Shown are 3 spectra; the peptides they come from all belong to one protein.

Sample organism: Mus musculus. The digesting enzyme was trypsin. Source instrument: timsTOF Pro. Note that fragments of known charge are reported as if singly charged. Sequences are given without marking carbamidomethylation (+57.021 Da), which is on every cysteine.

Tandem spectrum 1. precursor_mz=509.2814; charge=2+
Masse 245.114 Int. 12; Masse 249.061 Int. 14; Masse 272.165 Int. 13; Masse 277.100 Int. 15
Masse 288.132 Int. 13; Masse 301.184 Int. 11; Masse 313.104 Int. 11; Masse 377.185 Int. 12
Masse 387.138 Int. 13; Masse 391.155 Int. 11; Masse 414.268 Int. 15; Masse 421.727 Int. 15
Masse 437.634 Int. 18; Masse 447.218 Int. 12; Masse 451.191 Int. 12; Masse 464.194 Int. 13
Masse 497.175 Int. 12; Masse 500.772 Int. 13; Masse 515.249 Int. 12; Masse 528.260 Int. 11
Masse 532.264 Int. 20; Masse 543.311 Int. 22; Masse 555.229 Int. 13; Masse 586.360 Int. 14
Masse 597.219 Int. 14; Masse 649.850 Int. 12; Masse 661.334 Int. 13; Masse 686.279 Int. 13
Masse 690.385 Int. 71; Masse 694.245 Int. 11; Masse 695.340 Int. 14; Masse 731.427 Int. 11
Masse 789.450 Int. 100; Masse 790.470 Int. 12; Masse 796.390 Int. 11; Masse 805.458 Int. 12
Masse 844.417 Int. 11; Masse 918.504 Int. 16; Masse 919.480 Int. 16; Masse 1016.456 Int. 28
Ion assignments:
y3	301.184
y4	414.268
y5	543.311
y5^2	272.165
y6	690.385
y7	789.450
y8	918.504
precursor-17^2	500.772
Likeliest peptide: VEVFEIGPK (firm)

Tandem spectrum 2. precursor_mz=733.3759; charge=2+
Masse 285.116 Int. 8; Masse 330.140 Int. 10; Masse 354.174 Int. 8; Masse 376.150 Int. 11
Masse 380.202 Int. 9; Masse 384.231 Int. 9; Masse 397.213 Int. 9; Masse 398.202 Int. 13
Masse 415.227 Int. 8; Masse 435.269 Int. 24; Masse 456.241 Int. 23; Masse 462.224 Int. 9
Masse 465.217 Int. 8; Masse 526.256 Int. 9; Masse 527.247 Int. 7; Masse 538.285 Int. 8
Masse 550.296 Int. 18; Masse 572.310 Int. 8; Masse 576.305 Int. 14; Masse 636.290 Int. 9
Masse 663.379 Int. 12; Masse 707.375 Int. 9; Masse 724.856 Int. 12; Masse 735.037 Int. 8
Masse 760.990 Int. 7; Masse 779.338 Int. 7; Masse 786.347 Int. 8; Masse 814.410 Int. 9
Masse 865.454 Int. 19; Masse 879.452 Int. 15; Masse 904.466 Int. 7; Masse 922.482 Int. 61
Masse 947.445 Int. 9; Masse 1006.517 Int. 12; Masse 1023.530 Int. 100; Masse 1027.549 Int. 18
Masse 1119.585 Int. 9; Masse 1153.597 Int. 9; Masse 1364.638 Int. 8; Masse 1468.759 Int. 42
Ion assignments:
y3	435.269
y4	550.296
y5	663.379
y7	865.454
y8	922.482
y9	1023.530
b4	330.140
y10-17	1119.585
b6-18	526.256
b6-17	527.247
b9-17	786.347
precursor-17^2	724.856
Likeliest peptide: GGNTLTGMALN[Deamidated]FIR (firm)

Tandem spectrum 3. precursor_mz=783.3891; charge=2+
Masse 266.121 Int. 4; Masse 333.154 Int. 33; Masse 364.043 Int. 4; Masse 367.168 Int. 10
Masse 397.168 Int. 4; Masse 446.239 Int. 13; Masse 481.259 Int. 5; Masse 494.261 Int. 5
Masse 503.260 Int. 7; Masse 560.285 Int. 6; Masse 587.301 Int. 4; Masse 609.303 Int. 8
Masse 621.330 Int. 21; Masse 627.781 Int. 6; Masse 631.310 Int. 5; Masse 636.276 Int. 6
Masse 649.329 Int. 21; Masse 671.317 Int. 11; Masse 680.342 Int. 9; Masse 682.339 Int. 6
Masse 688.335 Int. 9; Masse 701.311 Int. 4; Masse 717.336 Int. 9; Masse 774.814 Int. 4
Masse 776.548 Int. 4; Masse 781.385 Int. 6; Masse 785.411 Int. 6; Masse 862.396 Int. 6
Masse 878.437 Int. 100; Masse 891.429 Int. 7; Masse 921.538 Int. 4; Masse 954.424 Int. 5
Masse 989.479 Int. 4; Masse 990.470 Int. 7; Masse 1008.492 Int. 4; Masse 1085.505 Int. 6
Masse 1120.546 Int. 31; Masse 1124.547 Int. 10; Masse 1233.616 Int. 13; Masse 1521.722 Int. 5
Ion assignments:
y3	367.168
y5	609.303
y6	680.342
y7	781.385
y8	878.437
y10	1120.546
y11	1233.616
b3	333.154
b4	446.239
b5	560.285
b6	688.335
y9-17	989.479
y12-17^2	682.339
b6-17	671.317
int FINQ	503.260
int PTAELH	649.329
Likeliest peptide: NAFINQPTAELHPN (firm)

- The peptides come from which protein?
  Collagen alpha-1(XII) chain (Col12a1, Q60847).